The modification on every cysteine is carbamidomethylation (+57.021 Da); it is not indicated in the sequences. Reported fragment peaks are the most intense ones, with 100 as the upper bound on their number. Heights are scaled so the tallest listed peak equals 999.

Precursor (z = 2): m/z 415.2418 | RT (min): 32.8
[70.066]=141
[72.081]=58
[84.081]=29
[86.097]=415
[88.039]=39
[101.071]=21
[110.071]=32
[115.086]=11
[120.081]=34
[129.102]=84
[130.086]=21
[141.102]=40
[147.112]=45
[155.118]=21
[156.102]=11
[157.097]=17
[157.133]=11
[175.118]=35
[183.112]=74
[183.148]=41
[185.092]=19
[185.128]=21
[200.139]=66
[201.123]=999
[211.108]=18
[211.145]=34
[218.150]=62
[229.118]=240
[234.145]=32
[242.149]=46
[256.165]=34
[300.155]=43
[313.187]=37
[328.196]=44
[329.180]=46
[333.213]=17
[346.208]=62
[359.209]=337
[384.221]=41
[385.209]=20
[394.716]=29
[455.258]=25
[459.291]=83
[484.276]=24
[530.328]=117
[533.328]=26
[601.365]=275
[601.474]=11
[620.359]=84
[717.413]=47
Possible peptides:
1. DLAAIQAK (confidence 99%)
PTMs: none | Monoisotopic mass: 828.4705 Da | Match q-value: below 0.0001
Annotation:
ion	m/z
immonium K-NH3	84.081
immonium L/I	86.097
a1	88.039
immonium Q	101.071
y1-H2O	129.102
y1-NH3	130.086
y1	147.112
LA-CO internal	157.133
LA internal	185.128
y2-H2O	200.139
a2	201.123
b2-H2O	211.108
y2	218.150
b2	229.118
IQ internal	242.149
LAA internal	256.165
b3	300.155
AIQ internal	313.187
y3-H2O	328.196
y3-NH3	329.180
y3	346.208
AAIQ internal	384.221
y4	459.291
b5	484.276
y5	530.328
y6	601.365
Looks chimeric with: LPSSLVSK/2 at m/z 415.75, with b2 211.145, y2 234.145, y3 333.213, b4 385.209, y5 533.328, y6 620.359, y7 717.413

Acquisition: Taxonomy: Nasonia vitripennis. For digestion, trypsin was used. Recorded on Q Exactive HF.